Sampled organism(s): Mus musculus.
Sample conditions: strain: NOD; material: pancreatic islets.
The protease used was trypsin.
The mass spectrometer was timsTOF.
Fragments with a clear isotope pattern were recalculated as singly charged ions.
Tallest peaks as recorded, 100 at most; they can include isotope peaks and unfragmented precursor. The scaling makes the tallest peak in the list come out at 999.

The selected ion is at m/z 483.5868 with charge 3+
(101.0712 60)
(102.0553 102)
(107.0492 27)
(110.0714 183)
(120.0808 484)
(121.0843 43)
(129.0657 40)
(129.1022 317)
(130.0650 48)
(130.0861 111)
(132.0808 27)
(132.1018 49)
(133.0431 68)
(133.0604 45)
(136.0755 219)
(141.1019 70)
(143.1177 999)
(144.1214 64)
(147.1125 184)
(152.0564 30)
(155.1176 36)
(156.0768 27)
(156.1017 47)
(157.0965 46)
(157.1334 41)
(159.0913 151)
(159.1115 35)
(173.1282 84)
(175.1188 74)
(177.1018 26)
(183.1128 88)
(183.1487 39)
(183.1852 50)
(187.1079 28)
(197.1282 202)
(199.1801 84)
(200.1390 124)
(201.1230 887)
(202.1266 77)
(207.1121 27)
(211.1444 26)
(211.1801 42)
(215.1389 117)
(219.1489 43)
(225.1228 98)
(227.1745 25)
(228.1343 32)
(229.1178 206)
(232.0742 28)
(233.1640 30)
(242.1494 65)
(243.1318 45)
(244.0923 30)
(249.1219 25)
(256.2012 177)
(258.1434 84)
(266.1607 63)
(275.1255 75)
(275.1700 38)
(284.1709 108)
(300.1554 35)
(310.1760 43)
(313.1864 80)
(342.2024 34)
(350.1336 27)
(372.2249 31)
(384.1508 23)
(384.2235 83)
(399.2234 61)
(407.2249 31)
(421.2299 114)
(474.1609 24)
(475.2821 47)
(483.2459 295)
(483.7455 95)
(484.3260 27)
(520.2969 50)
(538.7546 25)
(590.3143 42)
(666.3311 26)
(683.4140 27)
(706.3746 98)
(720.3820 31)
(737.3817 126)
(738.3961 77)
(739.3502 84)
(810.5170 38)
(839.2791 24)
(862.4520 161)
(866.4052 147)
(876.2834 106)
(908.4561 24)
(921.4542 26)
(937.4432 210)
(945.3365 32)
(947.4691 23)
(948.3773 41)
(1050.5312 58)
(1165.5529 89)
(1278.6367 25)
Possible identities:
#1 [Carbamidomethyl]-ILDIAC[Carbamidomethyl]WVHHK, 0.85
PTMs: carbamidomethylation on the N-terminus and carbamidomethylation on C6 | Chemical formula: C66H101N19O16S | Theoretical neutral mass: 1447.7394 Da | Precursor mass error: -0.6 ppm | Intensity explained: 36% | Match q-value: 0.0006 | Taxon: Mus musculus | Measured neutral mass: 1447.739 Da | Order not fixed by the main ion series: none
Labelled peaks:
ion	m/z
y(1)	147.11
y(2)	284.17
y(3)	421.23
y(4)	520.30
y(5)	706.37
y(6)	866.41
y(7)	937.44
y(8)	1050.53
y(9)	1165.55
y(10)	1278.64
b(3)	399.22
y(1)-18	129.10
y(1)-17	130.09
y(2)-18	266.16
a(1)	143.12
a(2)	256.20
int(DIA)	300.16
int(LDI)	342.20
imm H	110.07
imm C(cam)	133.04
imm W	159.09
a(1) iso1	144.12